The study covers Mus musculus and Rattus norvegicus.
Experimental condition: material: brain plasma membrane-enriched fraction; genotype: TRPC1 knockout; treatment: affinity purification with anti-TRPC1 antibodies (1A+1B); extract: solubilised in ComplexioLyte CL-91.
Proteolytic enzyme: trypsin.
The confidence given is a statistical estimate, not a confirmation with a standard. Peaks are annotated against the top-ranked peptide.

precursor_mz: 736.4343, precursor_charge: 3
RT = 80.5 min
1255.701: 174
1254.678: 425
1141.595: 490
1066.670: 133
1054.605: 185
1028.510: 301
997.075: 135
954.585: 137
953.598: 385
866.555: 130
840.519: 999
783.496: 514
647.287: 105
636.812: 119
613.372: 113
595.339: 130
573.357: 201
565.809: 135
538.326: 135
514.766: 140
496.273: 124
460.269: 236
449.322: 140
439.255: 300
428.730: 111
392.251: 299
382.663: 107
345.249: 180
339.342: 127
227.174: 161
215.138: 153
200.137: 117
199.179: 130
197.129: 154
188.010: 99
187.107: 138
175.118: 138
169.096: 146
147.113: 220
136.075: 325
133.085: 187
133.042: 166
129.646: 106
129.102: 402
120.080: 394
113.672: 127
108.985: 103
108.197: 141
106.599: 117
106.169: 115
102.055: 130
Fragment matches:
147.113  y1
345.249  y3
460.269  y4
573.357  y5
783.496  y7
392.251  y7 2+
840.519  y8
953.598  y9
1066.670  y10
866.555  y16 2+
997.075  y18 2+
1054.605  y19 2+
1028.510  b9
514.766  b9 2+
1141.595  b10
1254.678  b11
129.102  y1-H2O
187.107  a2
197.129  internal-PV
199.179  internal-LL-CO
227.174  internal-LL
439.255  internal-PLLD
538.326  internal-PLLDV
133.042  imm(C(cam))
954.585  y9 M+1
1255.701  b11 M+1
Hits:
1) VDC(+57.02)TSLRPVLLLGPLLDVVK: 50%
2) VDC(+57.02)TSLRPVLILGPLLDVVK: 50%
Mass alone cannot separate the I and L versions.
Observed mass: 2206.281 Da